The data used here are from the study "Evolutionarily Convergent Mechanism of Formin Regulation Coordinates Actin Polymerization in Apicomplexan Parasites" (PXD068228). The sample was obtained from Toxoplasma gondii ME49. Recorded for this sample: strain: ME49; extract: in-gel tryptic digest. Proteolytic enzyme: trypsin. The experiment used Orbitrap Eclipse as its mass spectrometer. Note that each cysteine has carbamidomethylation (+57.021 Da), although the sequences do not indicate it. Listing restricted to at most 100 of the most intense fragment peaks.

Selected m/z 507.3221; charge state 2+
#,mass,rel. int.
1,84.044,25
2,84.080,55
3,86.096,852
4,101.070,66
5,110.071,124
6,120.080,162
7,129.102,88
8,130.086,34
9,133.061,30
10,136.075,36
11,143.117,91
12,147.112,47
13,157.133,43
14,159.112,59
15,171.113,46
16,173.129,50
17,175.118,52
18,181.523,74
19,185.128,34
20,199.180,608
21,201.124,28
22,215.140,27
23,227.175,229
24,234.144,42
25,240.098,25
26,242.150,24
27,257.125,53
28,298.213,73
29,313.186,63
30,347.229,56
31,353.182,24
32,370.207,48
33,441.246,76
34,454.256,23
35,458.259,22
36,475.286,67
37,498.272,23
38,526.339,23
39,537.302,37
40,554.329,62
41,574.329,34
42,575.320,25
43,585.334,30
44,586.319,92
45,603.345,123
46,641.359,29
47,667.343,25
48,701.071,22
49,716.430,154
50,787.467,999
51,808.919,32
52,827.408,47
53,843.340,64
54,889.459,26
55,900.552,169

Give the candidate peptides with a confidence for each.
IIAIQQLSK [99%]

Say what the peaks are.
84.044 is immonium Q-NH3, 84.080 is immonium K-NH3, 86.096 is immonium L/I, 101.070 is immonium Q, 129.102 is y1-H2O, 130.086 is y1-NH3, 147.112 is y1, 157.133 is int IA-CO, 173.129 is int LS-CO, 185.128 is int IA, 199.180 is a2, 201.124 is int LS, 227.175 is b2, 234.144 is y2, 242.150 is int IQ, 257.125 is int QQ, 298.213 is b3, 313.186 is int AIQ, 347.229 is y3, 370.207 is int IQQ, 441.246 is int AIQQ, 458.259 is y4-NH3, 475.286 is y4, 585.334 is y5-H2O, 586.319 is y5-NH3, 603.345 is y5, 716.430 is y6, 787.467 is y7, 900.552 is y8

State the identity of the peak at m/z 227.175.
Peak m/z 227.175 -> b2: the first 2 residues (II), charge 1+.

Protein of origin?
Microneme protein, putative (TGME49_208730, S8GKM2), residues 750 to 758.

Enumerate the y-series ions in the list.
y1, y2, y3, y4, y5, y6, y7 and y8.